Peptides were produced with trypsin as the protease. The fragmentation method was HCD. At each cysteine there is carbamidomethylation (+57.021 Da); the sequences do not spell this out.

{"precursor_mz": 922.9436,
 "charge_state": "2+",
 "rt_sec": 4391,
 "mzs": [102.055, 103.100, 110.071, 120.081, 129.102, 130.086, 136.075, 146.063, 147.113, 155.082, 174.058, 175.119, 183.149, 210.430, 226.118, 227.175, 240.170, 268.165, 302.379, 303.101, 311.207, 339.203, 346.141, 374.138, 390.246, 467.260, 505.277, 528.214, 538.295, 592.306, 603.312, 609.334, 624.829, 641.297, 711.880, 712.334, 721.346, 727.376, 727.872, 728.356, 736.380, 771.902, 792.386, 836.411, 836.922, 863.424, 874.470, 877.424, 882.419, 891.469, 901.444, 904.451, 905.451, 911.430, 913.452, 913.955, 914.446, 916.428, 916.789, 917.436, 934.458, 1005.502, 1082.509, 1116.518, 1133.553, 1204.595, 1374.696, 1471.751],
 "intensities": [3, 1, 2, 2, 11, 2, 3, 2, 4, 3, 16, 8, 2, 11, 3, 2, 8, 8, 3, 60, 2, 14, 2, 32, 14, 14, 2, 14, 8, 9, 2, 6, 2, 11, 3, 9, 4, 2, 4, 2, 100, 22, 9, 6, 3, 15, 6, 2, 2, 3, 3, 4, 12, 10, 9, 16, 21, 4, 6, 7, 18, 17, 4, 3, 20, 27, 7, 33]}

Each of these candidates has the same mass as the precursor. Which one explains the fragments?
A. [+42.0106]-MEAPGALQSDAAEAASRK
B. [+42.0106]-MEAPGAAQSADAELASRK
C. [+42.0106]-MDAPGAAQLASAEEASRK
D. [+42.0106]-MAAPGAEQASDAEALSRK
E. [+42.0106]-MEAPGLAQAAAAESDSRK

The answer is E. Per candidate, the matched b and y ions number 14 for A, 11 for B, 5 for C, 4 for D and 23 for E.

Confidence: confident, 99%
Peak assignments: y1 147.113, y3 390.246, y4 505.277, y5 592.306, y6 721.346, y7 792.386, y8 863.424, y9 934.458, y10 1005.502, y11 1133.553, y12 1204.595, y14 1374.696, y15 1471.751, y15²⁺ 736.380, y16²⁺ 771.902, y17²⁺ 836.411, b1 174.058, b2 303.101, b3 374.138, b5 528.214, b6 641.297, b7 712.334, b9 911.430, y1-H2O 129.102, y1-NH3 130.086, y9-NH3 917.436, y11-NH3 1116.518, y15-H2O²⁺ 727.376, y15-NH3²⁺ 727.872, a1 146.063, a3 346.141, int(PG) 155.082, int(APG) 226.118, int(PGL) 268.165, int(APGL) 339.203, int(PGLAQ) 467.260, int(PGLAQA) 538.295, imm. E 102.055